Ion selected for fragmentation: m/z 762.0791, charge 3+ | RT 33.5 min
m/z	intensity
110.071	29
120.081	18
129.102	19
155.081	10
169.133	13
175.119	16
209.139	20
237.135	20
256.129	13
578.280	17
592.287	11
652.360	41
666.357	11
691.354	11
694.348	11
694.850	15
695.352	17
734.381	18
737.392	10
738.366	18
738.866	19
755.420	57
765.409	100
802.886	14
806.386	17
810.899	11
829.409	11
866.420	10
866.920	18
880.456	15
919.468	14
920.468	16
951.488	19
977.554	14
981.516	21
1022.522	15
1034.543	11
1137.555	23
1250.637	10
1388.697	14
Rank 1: LAWIRDPELRTETAWGLTR
Conf.: 0.60
Precursor neutral mass: 2283.215 Da
Identified fragments:
765.409 y13++
755.420 b6
652.360 y11++
981.516 b8
175.119 y1
Apparently also in the isolation window: SSVLDAADVTAFTAR/2 at m/z 762.39, with y6 666.357, y8 880.456, y9 951.488, y10 1022.522, y11 1137.555, y12 1250.637

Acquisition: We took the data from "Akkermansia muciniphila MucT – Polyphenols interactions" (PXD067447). Origin (species): Akkermansia muciniphila ATCC BAA-835. For digestion, trypsin was used. Instrument: Orbitrap Exploris 480 (fragmentation by HCD).